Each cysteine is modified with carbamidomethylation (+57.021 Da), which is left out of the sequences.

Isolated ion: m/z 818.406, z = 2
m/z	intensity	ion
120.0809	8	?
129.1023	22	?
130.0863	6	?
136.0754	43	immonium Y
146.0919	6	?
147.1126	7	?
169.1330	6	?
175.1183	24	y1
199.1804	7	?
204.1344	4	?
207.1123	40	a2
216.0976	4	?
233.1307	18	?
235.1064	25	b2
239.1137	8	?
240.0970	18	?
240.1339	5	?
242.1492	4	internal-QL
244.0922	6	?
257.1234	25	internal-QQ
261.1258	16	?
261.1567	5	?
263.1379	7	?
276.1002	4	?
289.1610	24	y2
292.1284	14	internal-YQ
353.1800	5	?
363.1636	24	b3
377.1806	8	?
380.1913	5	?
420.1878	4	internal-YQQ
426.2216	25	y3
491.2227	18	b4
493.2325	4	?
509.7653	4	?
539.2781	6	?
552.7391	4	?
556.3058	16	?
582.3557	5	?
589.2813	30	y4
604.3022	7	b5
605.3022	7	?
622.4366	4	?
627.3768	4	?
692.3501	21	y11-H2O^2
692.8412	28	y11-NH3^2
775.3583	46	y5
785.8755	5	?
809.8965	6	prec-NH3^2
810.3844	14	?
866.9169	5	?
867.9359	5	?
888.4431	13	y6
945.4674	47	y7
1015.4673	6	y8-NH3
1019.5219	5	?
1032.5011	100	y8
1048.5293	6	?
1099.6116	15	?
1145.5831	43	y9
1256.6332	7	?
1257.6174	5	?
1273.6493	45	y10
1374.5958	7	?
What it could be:
1) AYQQLSGLWYHNR 99%
Cleavages seen: 11 of 12
Species: Homo sapiens
Measured neutral mass: 1634.797 Da

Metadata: The sample material stems from Homo sapiens. Experimental condition: strain: K562; treatment: none (nuclear proteome); extract: nuclear extract, FASP digest; method: label-free, SAX fractionation; fraction: SAX pH 8. Enzyme used for proteolysis: trypsin. Fragmentation used: HCD.